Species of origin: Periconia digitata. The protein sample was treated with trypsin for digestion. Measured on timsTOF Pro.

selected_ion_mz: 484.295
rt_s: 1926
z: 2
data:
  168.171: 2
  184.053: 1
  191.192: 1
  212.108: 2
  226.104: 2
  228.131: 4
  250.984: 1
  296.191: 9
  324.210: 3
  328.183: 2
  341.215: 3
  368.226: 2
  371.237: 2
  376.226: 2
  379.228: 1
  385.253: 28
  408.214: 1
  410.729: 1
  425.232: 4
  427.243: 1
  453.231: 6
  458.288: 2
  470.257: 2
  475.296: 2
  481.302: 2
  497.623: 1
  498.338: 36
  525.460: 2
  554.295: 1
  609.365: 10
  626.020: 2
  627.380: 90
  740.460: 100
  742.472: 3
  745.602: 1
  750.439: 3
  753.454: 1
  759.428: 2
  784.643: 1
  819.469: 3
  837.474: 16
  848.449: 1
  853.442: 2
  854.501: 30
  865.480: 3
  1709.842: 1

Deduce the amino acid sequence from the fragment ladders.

Neutral precursor mass: 966.575 Da, from m/z 484.295 at charge 2+.

y ions: C-terminus first, starting mass water plus a proton (19.018):
y 385.253: +366.235 = unidentified residues
y 498.338: +113.085 = L/I
y 627.380: +129.042 = E
y 740.460: +113.080 = L/I
y 854.501: +114.041 = N
What is left from the last y ion to MH+: 113.08 = L/I

b series, N-terminal end first, starting from the mass of a proton (1.007):
b2 228.131: +227.124 = possibly A + R, or L/I + N, or Q + V
b3 341.215: +113.084 = L/I
b4 470.257: +129.042 = E

From these steps alone: LNLEL[366.235]. Any L could be I.

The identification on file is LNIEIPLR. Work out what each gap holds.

PLR weighs 366.238, for the gap of 366.235.
Total: 966.586 Da calculated, 966.575 Da from the precursor.

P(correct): 99%
Matched peaks:
  228.131 b(2)
  341.215 b(3)
  368.226 y(3)-NH3
  385.253 y(3)
  453.231 b(4)-NH3
  470.257 b(4)
  475.296 precursor-H2O++
  498.338 y(4)
  609.365 y(5)-H2O
  627.380 y(5)
  740.460 y(6)
  837.474 y(7)-NH3
  854.501 y(7)